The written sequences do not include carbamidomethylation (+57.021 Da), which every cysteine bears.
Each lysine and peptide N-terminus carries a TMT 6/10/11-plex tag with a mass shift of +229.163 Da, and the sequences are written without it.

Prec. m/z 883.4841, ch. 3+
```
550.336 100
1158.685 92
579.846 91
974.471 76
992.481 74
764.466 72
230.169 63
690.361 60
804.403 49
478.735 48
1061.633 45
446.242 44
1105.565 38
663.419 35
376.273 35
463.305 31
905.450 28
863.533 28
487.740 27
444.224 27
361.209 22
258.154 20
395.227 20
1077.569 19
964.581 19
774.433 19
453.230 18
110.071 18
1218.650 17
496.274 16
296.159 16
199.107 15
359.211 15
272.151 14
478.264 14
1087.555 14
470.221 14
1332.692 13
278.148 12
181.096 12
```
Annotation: 550.34 -> y3, 1158.69 -> y9, 579.85 -> y9++, 974.47 -> b7-H2O, 992.48 -> b7, 764.47 -> y5, 230.17 -> intact tag, 690.36 -> b4, 804.40 -> b5, 1061.63 -> y8, 446.24 -> b2, 1105.57 -> b8, 663.42 -> y4, 376.27 -> y1, 463.31 -> y2, 905.45 -> b6, 863.53 -> y6, 395.23 -> internal PPTV, 1077.57 -> a8, 964.58 -> y7, 1218.65 -> b9, 496.27 -> internal PPTVT, 296.16 -> internal PPT, 199.11 -> internal PT, 359.21 -> b1, 1087.56 -> b8-H2O, 1332.69 -> b10, 278.15 -> internal PPT-H2O, 181.10 -> internal PT-H2O
What it could be:
1. ESPFNTSILNSAPPTVTISSK, 0.99
Modifications: only the fixed ones; Elemental formula: C112[13C]8H196N26[15N]2O38; Precursor error: -6.4 ppm; Intensity explained: 83%

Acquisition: The sample was digested using trypsin. For these spectra the fragmentation method was HCD.